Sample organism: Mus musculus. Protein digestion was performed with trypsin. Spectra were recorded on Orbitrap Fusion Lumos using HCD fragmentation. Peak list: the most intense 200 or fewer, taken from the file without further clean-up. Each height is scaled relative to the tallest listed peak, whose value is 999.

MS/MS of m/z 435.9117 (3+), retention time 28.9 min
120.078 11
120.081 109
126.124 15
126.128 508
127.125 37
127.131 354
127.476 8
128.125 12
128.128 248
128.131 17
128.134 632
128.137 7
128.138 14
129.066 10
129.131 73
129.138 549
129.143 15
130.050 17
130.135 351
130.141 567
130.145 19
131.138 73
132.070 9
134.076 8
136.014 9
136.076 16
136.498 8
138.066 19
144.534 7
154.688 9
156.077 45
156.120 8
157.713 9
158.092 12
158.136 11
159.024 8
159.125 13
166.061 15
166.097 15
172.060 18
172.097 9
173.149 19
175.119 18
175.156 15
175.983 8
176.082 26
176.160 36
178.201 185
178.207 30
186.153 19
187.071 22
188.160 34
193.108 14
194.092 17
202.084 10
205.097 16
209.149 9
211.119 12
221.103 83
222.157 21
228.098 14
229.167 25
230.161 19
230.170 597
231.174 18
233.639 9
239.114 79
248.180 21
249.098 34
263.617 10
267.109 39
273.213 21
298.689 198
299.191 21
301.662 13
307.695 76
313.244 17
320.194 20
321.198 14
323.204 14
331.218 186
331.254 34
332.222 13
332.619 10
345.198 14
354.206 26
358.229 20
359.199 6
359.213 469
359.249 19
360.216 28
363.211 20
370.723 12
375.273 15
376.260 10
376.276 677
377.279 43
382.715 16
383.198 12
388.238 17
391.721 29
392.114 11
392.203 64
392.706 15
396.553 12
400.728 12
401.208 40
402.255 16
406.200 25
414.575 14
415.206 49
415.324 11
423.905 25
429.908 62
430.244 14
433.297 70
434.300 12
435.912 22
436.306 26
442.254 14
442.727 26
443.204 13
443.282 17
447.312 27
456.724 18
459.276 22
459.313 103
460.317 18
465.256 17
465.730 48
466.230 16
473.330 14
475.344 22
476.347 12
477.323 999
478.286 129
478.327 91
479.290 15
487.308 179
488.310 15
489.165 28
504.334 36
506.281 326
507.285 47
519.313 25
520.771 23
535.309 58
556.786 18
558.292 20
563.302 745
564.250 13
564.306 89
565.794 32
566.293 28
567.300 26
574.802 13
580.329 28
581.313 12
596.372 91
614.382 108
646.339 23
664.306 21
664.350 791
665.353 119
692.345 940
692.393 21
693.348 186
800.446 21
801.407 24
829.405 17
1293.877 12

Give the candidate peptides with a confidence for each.
[+229.1629]-EFGEHTK[+229.1629] (0.99)

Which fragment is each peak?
[(376.276, "y(1) +K[+229.1629]"), (477.323, "y(2) +T"), (614.382, "y(3) +H"), (307.695, "y(3)++"), (800.446, "y(5) +GE"), (400.728, "y(5)++"), (359.213, "b(1) +[+229.1629]-E"), (506.281, "b(2) +F"), (563.302, "b(3) +G"), (692.345, "b(4) +E"), (829.405, "b(5) +H"), (415.206, "b(5)++"), (465.730, "b(6)++ +T"), (359.249, "y(1)-NH3"), (459.313, "y(2)-H2O"), (230.161, "y(2)-H2O++"), (596.372, "y(3)-H2O"), (298.689, "y(3)-H2O++"), (363.211, "y(4)-H2O++"), (391.721, "y(5)-H2O++"), (465.256, "y(6)-H2O++"), (406.200, "b(5)-H2O++"), (456.724, "b(6)-H2O++"), (331.218, "a(1)"), (478.286, "a(2)"), (535.309, "a(3)"), (664.350, "a(4)"), (801.407, "a(5)"), (429.908, "prec-H2O+++"), (435.912, "prec+++"), (187.071, "int. GE"), (205.097, "int. FG"), (211.119, "int. HT-CO"), (221.103, "int. HT-H2O"), (239.114, "int. HT"), (249.098, "int. EH-H2O"), (267.109, "int. EH"), (120.081, "imm. F"), (230.170, "cleaved tag"), (126.124, "tag reporter"), (126.128, "tag reporter"), (127.125, "tag reporter"), (127.131, "tag reporter"), (128.125, "tag reporter"), (128.128, "tag reporter"), (128.131, "tag reporter"), (128.134, "tag reporter"), (128.137, "tag reporter"), (128.138, "tag reporter"), (129.131, "tag reporter"), (129.138, "tag reporter"), (129.143, "tag reporter"), (130.135, "tag reporter"), (130.141, "tag reporter"), (130.145, "tag reporter"), (131.138, "tag reporter"), (231.174, "cleaved tag M+1"), (299.191, "y(3)-H2O++ M+1"), (332.222, "a(1) M+1"), (360.216, "b(1) M+1"), (377.279, "y(1) M+1"), (430.244, "prec-H2O+++ M+1"), (460.317, "y(2)-H2O M+1"), (466.230, "b(6)++ M+1"), (478.327, "y(2) M+1"), (479.290, "a(2) M+1"), (507.285, "b(2) M+1"), (564.306, "b(3) M+1"), (665.353, "a(4) M+1"), (693.348, "b(4) M+1")]

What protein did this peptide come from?
85/88 kDa calcium-independent phospholipase A2 (Pla2g6, P97819), residues 568 to 574.

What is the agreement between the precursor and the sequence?
The error is +0.2 ppm, given a calculated m/z of 435.9116.

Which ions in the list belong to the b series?
b1, b2, b3, b4, b5 and b6.

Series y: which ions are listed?
y1, y2, y3 and y5.